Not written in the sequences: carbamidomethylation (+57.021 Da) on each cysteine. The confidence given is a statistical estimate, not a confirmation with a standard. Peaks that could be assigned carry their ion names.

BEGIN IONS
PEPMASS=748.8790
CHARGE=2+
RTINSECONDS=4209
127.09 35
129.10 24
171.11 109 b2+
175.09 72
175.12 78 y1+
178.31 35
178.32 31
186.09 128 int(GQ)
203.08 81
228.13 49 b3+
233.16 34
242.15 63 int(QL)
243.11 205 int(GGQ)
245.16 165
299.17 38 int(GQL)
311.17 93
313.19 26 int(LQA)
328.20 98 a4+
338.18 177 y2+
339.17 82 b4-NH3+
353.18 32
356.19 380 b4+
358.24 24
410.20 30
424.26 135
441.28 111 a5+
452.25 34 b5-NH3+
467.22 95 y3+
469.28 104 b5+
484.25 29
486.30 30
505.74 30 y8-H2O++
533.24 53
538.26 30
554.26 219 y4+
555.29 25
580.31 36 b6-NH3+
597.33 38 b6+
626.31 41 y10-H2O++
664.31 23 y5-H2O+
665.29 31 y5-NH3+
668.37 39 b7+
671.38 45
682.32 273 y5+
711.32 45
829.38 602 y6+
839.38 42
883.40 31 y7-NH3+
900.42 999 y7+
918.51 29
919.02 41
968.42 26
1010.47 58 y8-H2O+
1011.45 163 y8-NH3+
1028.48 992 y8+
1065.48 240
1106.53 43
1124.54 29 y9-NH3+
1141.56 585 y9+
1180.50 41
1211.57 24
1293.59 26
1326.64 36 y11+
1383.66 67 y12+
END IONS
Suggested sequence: LGGQLQAFQSEYR
Match probability: 99%
Other candidates: none in contention
Formula: C66H101N19O21 | Mass error: +1.0 ppm | Cleavages seen: 12 of 12 | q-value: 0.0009 | Termini: one end was not made by the enzyme

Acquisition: Conditions of this sample: organism: Homo sapiens; method: Orbitrap Fusion Lumos, trypsin digest, EThcD. Proteins were digested with trypsin. Spectra were acquired by HCD fragmentation.